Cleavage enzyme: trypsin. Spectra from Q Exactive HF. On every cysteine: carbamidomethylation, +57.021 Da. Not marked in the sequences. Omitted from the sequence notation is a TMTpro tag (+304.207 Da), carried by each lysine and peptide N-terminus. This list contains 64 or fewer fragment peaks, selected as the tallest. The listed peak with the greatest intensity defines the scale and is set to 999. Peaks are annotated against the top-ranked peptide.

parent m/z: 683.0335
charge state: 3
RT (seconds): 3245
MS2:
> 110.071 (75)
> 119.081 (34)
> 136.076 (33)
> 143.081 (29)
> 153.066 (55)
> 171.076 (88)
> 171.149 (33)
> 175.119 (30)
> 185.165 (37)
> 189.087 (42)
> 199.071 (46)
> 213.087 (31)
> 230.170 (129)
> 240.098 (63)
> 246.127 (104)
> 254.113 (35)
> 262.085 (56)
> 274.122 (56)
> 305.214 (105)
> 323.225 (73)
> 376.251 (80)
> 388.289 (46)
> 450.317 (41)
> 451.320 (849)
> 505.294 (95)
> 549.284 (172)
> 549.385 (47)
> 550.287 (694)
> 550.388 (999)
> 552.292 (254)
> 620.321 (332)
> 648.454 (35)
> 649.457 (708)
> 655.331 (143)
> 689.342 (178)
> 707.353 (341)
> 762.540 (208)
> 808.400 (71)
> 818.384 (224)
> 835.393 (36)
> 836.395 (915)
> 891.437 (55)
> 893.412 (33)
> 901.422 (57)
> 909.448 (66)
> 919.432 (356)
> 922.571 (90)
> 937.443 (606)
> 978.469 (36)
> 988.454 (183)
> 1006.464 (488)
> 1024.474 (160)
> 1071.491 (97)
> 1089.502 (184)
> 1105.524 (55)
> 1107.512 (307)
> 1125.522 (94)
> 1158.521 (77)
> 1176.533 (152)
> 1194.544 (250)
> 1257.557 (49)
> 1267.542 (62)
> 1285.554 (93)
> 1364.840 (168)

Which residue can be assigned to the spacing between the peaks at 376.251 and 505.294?
A gap of 129.043 fits glutamate (E), residue mass 129.043.

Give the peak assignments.
550.388 = y2, 836.395 = b5, 451.320 = y1, 649.457 = y3, 937.443 = b6, 1006.464 = b7-H2O, 919.432 = b6-H2O, 707.353 = b4, 620.321 = b3, 1107.512 = b8-H2O, 818.384 = b5-H2O, 762.540 = y4, 689.342 = b4-H2O, 1024.474 = b7, 305.214 = whole tag, 246.127 = internal-CI-CO, 505.294 = b2, 1125.522 = b8, 1285.554 = b9, 922.571 = y5, 171.076 = internal-TS-H2O, 376.251 = b1, 808.400 = a5, 909.448 = a6, 1267.542 = b9-H2O, 274.122 = internal-CI, 262.085 = internal-TC, 1257.557 = a9, 189.087 = internal-TS

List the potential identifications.
AEDSETSTCIVVK
Match confidence: 0.99

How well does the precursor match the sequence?
From the calculated m/z, 683.0339, an error of -0.7 ppm follows.

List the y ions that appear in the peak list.
y1, y2, y3, y4 and y5.